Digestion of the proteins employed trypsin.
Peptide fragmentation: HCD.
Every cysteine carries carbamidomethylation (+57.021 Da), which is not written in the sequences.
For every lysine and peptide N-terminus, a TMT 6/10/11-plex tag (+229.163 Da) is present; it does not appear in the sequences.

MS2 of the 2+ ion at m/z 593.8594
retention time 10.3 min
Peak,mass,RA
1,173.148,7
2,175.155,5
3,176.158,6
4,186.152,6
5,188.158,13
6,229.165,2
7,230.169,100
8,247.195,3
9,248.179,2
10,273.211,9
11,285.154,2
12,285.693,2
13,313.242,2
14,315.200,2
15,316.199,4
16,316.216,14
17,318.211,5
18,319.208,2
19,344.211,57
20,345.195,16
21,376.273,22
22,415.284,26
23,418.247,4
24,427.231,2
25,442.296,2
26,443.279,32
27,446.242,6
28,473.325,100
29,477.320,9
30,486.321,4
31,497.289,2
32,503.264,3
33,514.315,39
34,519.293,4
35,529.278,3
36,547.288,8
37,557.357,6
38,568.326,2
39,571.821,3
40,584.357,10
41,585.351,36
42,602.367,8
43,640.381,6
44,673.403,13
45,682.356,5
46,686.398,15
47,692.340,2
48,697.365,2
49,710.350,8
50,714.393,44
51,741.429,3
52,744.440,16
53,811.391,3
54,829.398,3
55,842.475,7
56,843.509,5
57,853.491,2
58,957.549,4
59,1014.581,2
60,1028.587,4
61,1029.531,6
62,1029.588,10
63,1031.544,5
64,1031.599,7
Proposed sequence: NVAAEPK - secure, 99%
Mods: only the fixed ones
Monoisotopic mass: 1185.7123 Da
Mass error: -6.8 ppm
Cleavages seen: 6 of 6
Neutral mass: 1185.704 Da
Peak annotations: whole tag 230.17; a1 316.22; b1 344.21; y1 376.27; a2 415.28; b2 443.28; y2 473.33; a3 486.32; b3-NH3 497.29; b3 514.32; a4 557.36; b4-NH3 568.33; y3-H2O 584.36; b4 585.35; y3 602.37; y4 673.40; a5 686.40; b5-NH3 697.37; b5 714.39; y5 744.44; y6 843.51